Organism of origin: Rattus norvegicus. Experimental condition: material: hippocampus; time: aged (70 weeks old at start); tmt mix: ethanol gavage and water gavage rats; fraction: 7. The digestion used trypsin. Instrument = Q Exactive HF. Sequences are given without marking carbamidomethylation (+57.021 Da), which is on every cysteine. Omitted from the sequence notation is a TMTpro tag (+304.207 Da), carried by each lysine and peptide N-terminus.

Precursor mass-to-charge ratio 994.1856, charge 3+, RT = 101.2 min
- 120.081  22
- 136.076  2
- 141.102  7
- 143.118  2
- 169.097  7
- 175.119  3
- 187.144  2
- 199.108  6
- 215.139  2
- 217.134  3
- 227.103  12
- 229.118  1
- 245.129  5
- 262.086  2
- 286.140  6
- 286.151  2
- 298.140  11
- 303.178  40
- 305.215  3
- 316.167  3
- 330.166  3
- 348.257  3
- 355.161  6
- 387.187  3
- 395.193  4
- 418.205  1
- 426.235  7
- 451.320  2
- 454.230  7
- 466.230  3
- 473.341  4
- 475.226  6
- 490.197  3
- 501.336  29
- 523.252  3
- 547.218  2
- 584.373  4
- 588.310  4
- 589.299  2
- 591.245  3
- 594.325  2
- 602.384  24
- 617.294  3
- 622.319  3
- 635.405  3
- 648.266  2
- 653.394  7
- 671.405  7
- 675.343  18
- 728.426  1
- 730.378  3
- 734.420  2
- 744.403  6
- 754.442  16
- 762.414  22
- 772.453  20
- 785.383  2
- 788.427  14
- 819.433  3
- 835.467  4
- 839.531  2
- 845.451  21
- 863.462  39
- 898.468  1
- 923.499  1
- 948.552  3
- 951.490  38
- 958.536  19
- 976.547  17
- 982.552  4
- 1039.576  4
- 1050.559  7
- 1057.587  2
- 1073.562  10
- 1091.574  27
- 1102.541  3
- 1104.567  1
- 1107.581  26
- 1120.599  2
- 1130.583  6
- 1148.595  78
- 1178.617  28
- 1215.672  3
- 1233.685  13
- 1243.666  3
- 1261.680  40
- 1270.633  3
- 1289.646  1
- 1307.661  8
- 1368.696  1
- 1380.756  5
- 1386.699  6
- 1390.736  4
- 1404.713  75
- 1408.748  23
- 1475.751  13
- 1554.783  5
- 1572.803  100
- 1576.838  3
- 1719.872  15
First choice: PVTCTLDGLFPAPEAGVYLSLGDQR
Est. probability: 98%
Mods: only the fixed ones | Chemical formula: C127[13C]7H211N31[15N]2O41S | Calculated mass: 2979.5336 Da | Mass error: +0.4 ppm | Explained intensity: 89% | Backbone bonds with an ion: 23 of 24 | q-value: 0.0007 | Protein match: Intercellular adhesion molecule 5 (Icam5, D4A435) | Residues: 246-270 | Organism: Rattus norvegicus
Identified fragments: 175.12 (y1+); 303.18 (y2+); 418.21 (y3+); 475.23 (y4+); 588.31 (y5+); 675.34 (y6+); 788.43 (y7+); 951.49 (y8+); 1050.56 (y9+); 1107.58 (y10+); 1178.62 (y11+); 1307.66 (y12+); 1404.71 (y13+); 1475.75 (y14+); 1572.80 (y15+); 1719.87 (y16+); 501.34 (b2+); 602.38 (b3+); 762.41 (b4+); 863.46 (b5+); 976.55 (b6+); 1091.57 (b7+); 1148.60 (b8+); 1261.68 (b9+); 1408.75 (b10+); 1576.84 (b12+); 286.15 (y2-NH3+); 1289.65 (y12-H2O+); 1386.70 (y13-H2O+); 1554.78 (y15-H2O+); 584.37 (b3-H2O+); 744.40 (b4-H2O+); 845.45 (b5-H2O+); 958.54 (b6-H2O+); 1073.56 (b7-H2O+); 1130.58 (b8-H2O+); 1243.67 (b9-H2O+); 1390.74 (b10-H2O+); 473.34 (a2+); 734.42 (a4+); 835.47 (a5+); 948.55 (a6+); 1120.60 (a8+); 1233.69 (a9+); 1380.76 (a10+); 141.10 (internal-PA-CO); 169.10 (internal-PA); 187.14 (internal-TL-CO); 199.11 (internal-PE-CO); 215.14 (internal-TL); 217.13 (internal-FP-CO); 227.10 (internal-PE); 229.12 (internal-LD); 245.13 (internal-FP); 262.09 (internal-TC); 286.14 (internal-LDG); 298.14 (internal-APE); 316.17 (internal-FPA); 330.17 (internal-TLD); 355.16 (internal-PEAG); 387.19 (internal-TLDG); 395.19 (internal-PAPE); 454.23 (internal-PEAGV); 466.23 (internal-PAPEA); 490.20 (internal-CTLD); 523.25 (internal-PAPEAG); 617.29 (internal-PEAGVY); 120.08 (imm F); 136.08 (imm Y); 305.22 (intact tag)